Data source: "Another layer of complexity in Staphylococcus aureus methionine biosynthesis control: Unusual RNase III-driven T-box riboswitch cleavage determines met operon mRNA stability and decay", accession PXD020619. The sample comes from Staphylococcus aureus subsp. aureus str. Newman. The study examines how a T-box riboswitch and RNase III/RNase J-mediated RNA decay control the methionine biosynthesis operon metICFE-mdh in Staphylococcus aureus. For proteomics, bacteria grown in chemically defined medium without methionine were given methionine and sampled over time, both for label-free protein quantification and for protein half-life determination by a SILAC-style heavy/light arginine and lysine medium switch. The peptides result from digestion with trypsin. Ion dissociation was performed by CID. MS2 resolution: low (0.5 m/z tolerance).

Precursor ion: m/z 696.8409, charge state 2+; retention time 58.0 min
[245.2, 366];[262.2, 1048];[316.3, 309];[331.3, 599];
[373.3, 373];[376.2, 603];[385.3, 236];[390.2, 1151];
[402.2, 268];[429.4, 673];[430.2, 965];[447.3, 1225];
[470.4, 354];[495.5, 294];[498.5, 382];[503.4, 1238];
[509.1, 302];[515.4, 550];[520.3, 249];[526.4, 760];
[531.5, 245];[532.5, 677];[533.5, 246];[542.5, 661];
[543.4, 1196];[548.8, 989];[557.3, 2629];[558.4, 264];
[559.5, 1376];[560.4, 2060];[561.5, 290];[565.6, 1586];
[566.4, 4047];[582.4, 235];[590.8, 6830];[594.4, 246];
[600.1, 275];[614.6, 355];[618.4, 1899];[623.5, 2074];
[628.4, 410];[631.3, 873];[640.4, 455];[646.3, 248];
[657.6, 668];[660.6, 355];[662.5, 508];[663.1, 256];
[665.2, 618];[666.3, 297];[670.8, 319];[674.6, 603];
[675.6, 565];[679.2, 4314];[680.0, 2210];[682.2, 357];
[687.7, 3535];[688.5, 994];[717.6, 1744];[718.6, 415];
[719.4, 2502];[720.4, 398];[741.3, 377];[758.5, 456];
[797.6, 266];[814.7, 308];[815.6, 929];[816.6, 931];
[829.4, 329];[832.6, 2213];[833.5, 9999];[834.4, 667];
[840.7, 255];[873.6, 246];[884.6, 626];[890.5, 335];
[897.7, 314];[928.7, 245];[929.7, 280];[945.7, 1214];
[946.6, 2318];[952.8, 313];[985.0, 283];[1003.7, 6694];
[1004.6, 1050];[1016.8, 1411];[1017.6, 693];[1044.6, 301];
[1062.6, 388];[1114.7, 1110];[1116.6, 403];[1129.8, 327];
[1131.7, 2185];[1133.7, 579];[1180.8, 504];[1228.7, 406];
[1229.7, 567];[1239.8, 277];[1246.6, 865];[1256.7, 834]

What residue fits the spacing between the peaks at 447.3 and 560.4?
gap=113.1; residue=leucine or isoleucine (L/I); residue mass=113.1

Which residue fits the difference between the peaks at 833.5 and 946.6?
Here the gap is 113.1, a match for leucine or isoleucine (L/I) with its residue mass of 113.1.

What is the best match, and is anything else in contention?
FNQGINTDGDALK
Est. probability: 99%

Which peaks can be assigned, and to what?
331.3 = y3+; 503.4 = y5+; 618.4 = y6+; 719.4 = y7+; 833.5 = y8+; 946.6 = y9+; 1003.7 = y10+; 1131.7 = y11+; 566.4 = y11++; 623.5 = y12++; 262.2 = b2+; 390.2 = b3+; 447.3 = b4+; 560.4 = b5+; 890.5 = b8+; 1062.6 = b10+; 1133.7 = b11+; 1246.6 = b12+; 1114.7 = y11-NH3+; 245.2 = b2-NH3+; 373.3 = b3-NH3+; 430.2 = b4-NH3+; 543.4 = b5-NH3+; 758.5 = b7-NH3+; 1044.6 = b10-H2O+; 1116.6 = b11-NH3+; 1229.7 = b12-NH3+; 532.5 = a5+; 687.7 = p-H2O++; 561.5 = b5+ isotope; 720.4 = y7+ isotope; 834.4 = y8+ isotope; 1004.6 = y10+ isotope

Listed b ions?
b2, b3, b4, b5, b8, b10, b11 and b12.

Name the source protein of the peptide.
5-methyltetrahydrofolate-homocysteine methyltransferase (metH, A0A0H3KAS5), residues 445 to 457.

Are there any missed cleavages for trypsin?
No, none.

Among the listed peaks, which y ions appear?
y3, y5, y6, y7, y8, y9, y10, y11 and y12.